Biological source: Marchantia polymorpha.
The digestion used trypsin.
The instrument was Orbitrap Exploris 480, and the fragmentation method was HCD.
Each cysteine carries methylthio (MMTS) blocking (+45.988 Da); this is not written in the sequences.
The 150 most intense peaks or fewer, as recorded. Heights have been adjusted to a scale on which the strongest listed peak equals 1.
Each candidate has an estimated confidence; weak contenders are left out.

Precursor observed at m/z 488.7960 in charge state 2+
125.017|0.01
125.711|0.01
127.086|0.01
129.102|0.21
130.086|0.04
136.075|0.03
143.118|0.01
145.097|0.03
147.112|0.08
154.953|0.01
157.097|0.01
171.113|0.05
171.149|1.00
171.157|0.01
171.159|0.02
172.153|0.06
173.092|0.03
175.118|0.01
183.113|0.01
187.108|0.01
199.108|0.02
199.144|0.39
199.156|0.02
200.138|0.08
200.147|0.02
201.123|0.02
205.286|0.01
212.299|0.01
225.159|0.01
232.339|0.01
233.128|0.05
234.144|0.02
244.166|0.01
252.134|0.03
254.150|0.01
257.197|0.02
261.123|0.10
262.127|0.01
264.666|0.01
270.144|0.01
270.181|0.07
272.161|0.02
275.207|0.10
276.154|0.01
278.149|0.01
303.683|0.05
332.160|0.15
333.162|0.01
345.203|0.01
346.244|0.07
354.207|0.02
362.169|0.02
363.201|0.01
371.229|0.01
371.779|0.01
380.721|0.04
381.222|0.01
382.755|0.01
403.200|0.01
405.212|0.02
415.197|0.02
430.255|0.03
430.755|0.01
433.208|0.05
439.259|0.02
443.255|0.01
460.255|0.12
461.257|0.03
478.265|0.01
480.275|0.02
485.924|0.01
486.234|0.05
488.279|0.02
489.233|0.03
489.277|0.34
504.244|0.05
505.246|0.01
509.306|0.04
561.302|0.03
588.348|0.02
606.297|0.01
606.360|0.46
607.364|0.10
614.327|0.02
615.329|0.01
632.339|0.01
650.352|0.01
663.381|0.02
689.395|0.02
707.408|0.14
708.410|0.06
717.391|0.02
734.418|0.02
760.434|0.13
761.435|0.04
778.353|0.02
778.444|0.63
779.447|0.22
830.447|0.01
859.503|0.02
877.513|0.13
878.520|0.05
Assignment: VVATPYAKK
Certainty: 99%
Modified residues: none
Monoisotopic mass: 975.5753 Da
Bond coverage: 8 of 8
Stretches of unproven order: none
Fragment matches:
y1	147.112
y2	275.207
y3	346.244
y4	509.306
y5	606.360
y5^2	303.683
y6	707.408
y6^2	354.207
y7	778.444
y8	877.513
y8^2	439.259
b2	199.144
b3	270.181
b4	371.229
y1-H2O	129.102
y1-NH3	130.086
y2-H2O	257.197
y6-H2O	689.395
y6-H2O^2	345.203
y7-H2O	760.434
y7-H2O^2	380.721
y8-H2O	859.503
y8-H2O^2	430.255
a2	171.149
VA-CO internal	143.118
AT-CO internal	145.097
VA internal	171.113
AT internal	173.092
TP internal	199.108
AK internal	200.138
PY-CO internal	233.128
ATP-H2O internal	252.134
VAT-H2O internal	254.150
PY internal	261.123
ATP internal	270.144
VAT internal	272.161
PYA internal	332.160
TPY internal	362.169
YAK internal	363.201
ATPY internal	433.208
PYAK internal	460.255
immonium Y	136.075
a2+i	172.153
b2+i	200.147
PY internal+i	262.127
PYA internal+i	333.162
y7-H2O^2+i	381.222
y8-H2O^2+i	430.755
PYAK internal+i	461.257
y5+i	607.364
y6+i	708.410
y7-H2O+i	761.435
y7+i	779.447
y8+i	878.520